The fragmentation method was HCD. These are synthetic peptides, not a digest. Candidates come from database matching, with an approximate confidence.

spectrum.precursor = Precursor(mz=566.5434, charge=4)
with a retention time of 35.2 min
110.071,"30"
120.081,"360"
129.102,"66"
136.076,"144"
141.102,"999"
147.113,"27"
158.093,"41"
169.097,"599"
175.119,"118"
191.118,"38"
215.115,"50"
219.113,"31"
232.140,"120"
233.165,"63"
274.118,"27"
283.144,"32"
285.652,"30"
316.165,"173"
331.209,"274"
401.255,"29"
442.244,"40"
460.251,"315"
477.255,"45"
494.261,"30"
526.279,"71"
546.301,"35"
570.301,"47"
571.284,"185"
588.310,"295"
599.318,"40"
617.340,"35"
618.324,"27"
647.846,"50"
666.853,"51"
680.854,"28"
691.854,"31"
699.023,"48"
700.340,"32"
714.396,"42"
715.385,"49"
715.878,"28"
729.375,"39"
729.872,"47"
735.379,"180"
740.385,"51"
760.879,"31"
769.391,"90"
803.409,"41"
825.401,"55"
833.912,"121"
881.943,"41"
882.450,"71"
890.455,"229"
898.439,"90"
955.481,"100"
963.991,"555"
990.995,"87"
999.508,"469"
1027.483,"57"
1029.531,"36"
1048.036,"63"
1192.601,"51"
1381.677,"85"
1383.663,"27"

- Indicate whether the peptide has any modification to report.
  The answer is no.

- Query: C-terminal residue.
  It is arginine (R).

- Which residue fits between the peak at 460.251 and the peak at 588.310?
  Gap: 128.059 | Match: glutamine (Q) | Residue mass: 128.059

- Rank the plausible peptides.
    APPAFIERPKEEYFQEVGR: 0.99

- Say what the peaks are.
  y1 = 175.12 | y2 = 232.14 | y3 = 331.21 | y4 = 460.25 | y5 = 588.31 | y6 = 735.38 | y7 = 898.44 | y8 = 1027.48 | y11 = 1381.68 | y12^2 = 769.39 | y13^2 = 833.91 | y14^2 = 890.46 | y15^2 = 963.99 | y16^2 = 999.51 | y17^2 = 1048.04 | y17^3 = 699.02 | b2 = 169.10 | y1-NH3 = 158.09 | y2-NH3 = 215.12 | y4-H2O = 442.24 | y5-H2O = 570.30 | y5-NH3 = 571.28 | y5-H2O^2 = 285.65 | y12-NH3^2 = 760.88 | y13-NH3^2 = 825.40 | y14-NH3^2 = 881.94 | y15-NH3^2 = 955.48 | y16-NH3^2 = 991.00 | a2 = 141.10 | AF-CO internal = 191.12 | AF internal = 219.11 | PAF internal = 316.17 | FIER internal = 546.30 | PAFIER internal = 714.40 | imm F = 120.08 | imm Y = 136.08 | y14-NH3^2 isotope = 882.45

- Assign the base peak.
  m/z: 141.102 | Ion: a2 | Description: the first 2 residues (AP), charge 1+, minus CO

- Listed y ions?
  y1, y2, y3, y4, y5, y6, y7, y8, y11, y12, y13, y14, y15, y16 and y17.